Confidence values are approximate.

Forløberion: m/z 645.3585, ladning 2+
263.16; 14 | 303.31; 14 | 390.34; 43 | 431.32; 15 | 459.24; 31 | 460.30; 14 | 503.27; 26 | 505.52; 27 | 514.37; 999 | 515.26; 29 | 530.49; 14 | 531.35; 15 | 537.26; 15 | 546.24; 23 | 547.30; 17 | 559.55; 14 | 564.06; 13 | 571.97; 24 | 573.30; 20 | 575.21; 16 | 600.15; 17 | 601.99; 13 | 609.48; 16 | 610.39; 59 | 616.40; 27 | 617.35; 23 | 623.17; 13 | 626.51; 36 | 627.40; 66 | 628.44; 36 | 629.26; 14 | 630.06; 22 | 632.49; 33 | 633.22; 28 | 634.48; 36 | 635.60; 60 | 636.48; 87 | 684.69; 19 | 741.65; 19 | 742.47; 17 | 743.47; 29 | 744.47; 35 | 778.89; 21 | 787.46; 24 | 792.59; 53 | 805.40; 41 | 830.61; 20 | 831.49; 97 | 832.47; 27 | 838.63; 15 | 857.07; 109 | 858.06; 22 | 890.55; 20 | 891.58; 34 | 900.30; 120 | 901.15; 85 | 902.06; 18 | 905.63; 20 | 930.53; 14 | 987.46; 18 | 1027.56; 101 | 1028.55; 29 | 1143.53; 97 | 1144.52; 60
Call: FDPVSQLISGVK
Match confidence: 99%
PTMs: none | Chemical formula: C59H96N14O18 | Theoretical neutral mass: 1288.7027 Da | Mass error: -0.2 ppm | Matched intensity: 61% | Bond coverage: 8 of 11 | Precursor neutral mass: 1288.702 Da | Order not shown by the fragments: P3-V4, S9-V11
Ions assigned: 390.34 [y4], 459.24 [b4], 503.27 [y5], 514.37 [y10^2], 546.24 [b5], 571.97 [y11^2], 616.40 [y6], 636.48 [parent-H2O^2], 744.47 [y7], 787.46 [b7], 831.49 [y8], 832.47 [y8 13C], 900.30 [b8], 901.15 [b8 13C], 1027.56 [y10 or b10-NH3], 1143.53 [b11], 1144.52 [b11 13C]

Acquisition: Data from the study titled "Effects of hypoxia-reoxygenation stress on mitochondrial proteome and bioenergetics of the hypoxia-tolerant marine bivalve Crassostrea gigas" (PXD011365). The sample is from Magallana gigas. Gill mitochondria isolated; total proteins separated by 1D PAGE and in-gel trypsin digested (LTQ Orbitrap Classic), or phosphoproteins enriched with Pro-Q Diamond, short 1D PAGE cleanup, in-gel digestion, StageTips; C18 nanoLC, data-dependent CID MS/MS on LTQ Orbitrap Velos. Recorded for this sample: material: gill mitochondria; extract: phosphoprotein-enriched mitochondrial proteins. Proteins were subjected to digestion with trypsin. The fragment scans are low resolution (about ±0.5 m/z).